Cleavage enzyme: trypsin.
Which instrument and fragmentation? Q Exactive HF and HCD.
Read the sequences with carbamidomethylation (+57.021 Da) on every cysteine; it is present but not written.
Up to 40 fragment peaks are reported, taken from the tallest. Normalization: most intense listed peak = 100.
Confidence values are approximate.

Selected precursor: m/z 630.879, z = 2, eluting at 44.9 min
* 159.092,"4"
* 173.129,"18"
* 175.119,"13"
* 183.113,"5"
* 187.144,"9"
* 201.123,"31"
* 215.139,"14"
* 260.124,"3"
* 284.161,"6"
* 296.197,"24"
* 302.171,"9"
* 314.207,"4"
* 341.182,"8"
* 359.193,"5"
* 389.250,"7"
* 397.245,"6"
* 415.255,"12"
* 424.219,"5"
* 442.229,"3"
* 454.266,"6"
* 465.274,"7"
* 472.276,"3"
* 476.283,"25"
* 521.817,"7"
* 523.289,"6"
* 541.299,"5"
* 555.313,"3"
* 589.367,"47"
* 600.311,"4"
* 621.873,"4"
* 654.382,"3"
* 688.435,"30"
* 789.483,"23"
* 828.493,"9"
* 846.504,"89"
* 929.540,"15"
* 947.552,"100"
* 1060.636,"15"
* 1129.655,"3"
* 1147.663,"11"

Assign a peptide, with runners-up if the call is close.
LSITGTVLSK(hib)R - 90%

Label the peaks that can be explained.
a2 173.129, y1 175.119, b2-H2O 183.113, int(IT-CO) 187.144, b2 201.123, int(IT) 215.139, int(TGT) 260.124, int(SK(hib)-H2O) 284.161, b3-H2O 296.197, int(SK(hib)) 302.171, b3 314.207, int(SITG) 359.193, y2 389.250, b4-H2O 397.245, b4 415.255, b5-H2O 454.266, y8-H2O(2+) 465.274, b5 472.276, y3 476.283, y9-H2O(2+) 521.817, b6-H2O 555.313, y4 589.367, prec-H2O(2+) 621.873, b7-H2O 654.382, y5 688.435, y6 789.483, y7-H2O 828.493, y7 846.504, y8-H2O 929.540, y8 947.552, y9 1060.636, y10-H2O 1129.655, y10 1147.663

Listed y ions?
y1, y2, y3, y4, y5, y6, y7, y8, y9 and y10.

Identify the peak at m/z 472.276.
The peak at m/z 472.276 is assigned to b5, which represents the first 5 residues (LSITG), charge 1+.